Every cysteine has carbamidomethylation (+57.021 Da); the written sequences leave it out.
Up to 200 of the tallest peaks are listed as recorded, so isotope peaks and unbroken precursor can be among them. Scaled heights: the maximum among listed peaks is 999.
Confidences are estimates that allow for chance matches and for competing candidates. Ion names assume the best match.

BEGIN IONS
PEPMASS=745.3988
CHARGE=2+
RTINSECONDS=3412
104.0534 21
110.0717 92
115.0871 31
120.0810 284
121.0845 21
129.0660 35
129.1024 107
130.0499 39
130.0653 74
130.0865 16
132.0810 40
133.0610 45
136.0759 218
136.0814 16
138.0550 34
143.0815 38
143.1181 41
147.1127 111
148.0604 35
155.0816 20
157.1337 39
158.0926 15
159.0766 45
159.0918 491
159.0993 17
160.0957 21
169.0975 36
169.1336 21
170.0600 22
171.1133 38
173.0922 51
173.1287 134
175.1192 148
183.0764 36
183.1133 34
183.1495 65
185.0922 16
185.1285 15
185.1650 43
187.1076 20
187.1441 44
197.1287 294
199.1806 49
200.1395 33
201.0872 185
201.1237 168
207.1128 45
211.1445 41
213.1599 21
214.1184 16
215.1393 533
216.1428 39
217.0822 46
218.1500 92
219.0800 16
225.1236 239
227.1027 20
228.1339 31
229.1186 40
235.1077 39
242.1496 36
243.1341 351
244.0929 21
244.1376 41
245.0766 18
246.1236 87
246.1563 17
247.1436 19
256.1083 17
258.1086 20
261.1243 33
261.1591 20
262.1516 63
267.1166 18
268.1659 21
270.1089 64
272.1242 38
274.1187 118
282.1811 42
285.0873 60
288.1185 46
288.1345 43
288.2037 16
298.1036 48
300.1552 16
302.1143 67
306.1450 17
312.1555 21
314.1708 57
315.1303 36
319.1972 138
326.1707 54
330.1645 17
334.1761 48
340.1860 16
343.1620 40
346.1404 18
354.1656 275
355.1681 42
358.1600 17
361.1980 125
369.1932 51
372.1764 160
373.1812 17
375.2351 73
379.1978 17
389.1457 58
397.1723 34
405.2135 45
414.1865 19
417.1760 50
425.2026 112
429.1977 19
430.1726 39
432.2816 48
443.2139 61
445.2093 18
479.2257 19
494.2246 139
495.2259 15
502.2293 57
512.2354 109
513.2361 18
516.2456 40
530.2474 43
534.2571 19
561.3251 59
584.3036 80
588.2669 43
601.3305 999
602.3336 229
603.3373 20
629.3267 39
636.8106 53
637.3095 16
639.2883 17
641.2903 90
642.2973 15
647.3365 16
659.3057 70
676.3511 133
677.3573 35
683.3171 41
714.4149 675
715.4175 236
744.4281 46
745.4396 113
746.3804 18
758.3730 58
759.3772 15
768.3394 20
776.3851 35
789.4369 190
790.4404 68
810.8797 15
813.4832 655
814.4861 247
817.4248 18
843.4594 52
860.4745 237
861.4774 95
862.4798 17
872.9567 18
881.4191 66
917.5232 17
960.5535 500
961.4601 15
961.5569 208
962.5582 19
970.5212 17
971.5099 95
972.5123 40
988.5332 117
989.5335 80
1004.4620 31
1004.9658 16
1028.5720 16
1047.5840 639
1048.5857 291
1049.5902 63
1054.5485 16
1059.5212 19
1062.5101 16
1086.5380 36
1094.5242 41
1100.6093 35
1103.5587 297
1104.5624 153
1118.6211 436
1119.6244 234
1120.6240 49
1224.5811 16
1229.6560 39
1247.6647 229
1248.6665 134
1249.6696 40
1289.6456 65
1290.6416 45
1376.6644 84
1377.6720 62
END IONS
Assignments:
imm F	120.0810
imm F 13C	121.0845
y1-NH3	158.0926
int. AS	159.0766
int. EA-CO	173.0922
int. LS-CO	173.1287
y1	175.1192
int. EA-H2O	183.0764
int. LS-H2O	183.1133
int. LP-CO	183.1495
int. VL-CO	185.1650
int. EA	201.0872
int. LS	201.1237
int. SF-CO	207.1128
int. LP	211.1445
int. VL	213.1599
a2	215.1393
a2 13C	216.1428
b2-H2O	225.1236
int. PE	227.1027
int. SF	235.1077
b2	243.1341
b2 13C	244.1376
int. FV	247.1436
y2	262.1516
int. EAS-H2O	270.1089
int. EAS	288.1185
int. ASF-H2O	288.1345
int. ASF	306.1450
int. ELS-H2O	312.1555
int. LEA	314.1708
int. ELS	330.1645
int. SFV	334.1761
int. LPE	340.1860
b3-H2O	354.1656
b3-H2O 13C	355.1681
b3	372.1764
b3 13C	373.1812
y3	375.2351
int. ASFV	405.2135
b4-H2O	425.2026
b4	443.2139
b5-H2O	512.2354
b5-H2O 13C	513.2361
b5	530.2474
y5-NH3	584.3036
y5	601.3305
y5 13C	602.3336
y5 13C2	603.3373
b6-H2O	659.3057
y6	714.4149
y6 13C	715.4175
b7-H2O	758.3730
b7-H2O 13C	759.3772
b7	776.3851
y7	813.4832
y7 13C	814.4861
y8	960.5535
y8 13C	961.5569
y8 13C2	962.5582
y9	1047.5840
y9 13C	1048.5857
y9 13C2	1049.5902
y10-H2O	1100.6093
y10	1118.6211
y10 13C	1119.6244
y10 13C2	1120.6240
y11-H2O	1229.6560
y11	1247.6647
y11 13C	1248.6665
y11 13C2	1249.6696
Ranking:
#1 ELEASFVLPELSR [99%]
Chemical formula: C67H108N16O22
Calculated mass: 1488.7824 Da
Protein's organism: Cupriavidus necator
Measured neutral mass: 1488.783 Da
Order taken from the database: E1-L2, P9-E10

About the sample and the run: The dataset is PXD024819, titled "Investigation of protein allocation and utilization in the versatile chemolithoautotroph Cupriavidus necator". In terms of species, the sample is from Cupriavidus necator H16. Conditions of this sample: strain: H16 (DSM 428); genome: GCA_000009285.2; material: whole cells; setting: chemostat steady state; medium: minimal medium, ammonium limitation (fructose carbon source); dilution rate: 0.25 per hour. The enzyme used for digestion was trypsin. Which instrument and fragmentation? Q Exactive HF and HCD.